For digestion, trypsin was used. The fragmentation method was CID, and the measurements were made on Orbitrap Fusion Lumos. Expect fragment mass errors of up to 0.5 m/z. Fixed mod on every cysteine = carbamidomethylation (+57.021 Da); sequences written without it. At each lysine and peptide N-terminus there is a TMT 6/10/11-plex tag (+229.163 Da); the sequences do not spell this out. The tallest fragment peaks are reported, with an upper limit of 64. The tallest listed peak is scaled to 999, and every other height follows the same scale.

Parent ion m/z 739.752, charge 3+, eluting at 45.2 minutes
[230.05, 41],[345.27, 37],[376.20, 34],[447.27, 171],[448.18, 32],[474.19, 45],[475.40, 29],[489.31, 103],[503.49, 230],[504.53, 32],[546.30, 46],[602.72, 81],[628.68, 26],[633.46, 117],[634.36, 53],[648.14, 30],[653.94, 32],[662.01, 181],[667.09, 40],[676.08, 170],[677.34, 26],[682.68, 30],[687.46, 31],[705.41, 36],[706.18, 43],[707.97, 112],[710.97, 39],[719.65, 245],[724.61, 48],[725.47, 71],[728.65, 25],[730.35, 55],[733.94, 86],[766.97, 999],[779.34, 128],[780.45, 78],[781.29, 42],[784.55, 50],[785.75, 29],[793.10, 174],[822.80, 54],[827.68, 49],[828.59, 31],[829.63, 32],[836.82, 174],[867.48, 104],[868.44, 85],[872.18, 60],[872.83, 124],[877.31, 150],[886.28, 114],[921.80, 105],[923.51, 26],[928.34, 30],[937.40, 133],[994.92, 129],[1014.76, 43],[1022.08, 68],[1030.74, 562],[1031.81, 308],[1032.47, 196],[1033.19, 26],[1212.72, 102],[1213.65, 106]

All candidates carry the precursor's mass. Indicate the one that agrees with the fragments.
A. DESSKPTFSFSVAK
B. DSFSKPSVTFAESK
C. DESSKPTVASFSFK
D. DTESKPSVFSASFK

Candidate A. Matched b and y ions by option: 23 for A, 5 for B, 14 for C and 9 for D.

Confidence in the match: 99%
Identified fragments: 345.27 is b1; 376.20 is y1; 447.27 is y2; 448.18 is y2 13C; 474.19 is b2; 503.49 is b5^2; 546.30 is y3; 602.72 is b7^2; 633.46 is y4; 634.36 is y4 13C; 648.14 is b4; 676.08 is b8^2; 719.65 is b9^2; 733.94 is p-H2O^3; 793.10 is b10^2; 836.82 is b11^2; 867.48 is y6; 872.83 is y12^2; 877.31 is b12-H2O^2 or b12-NH3^2; 886.28 is b12^2; 921.80 is b13^2; 937.40 is y13^2; 1014.76 is y7; 1212.72 is y9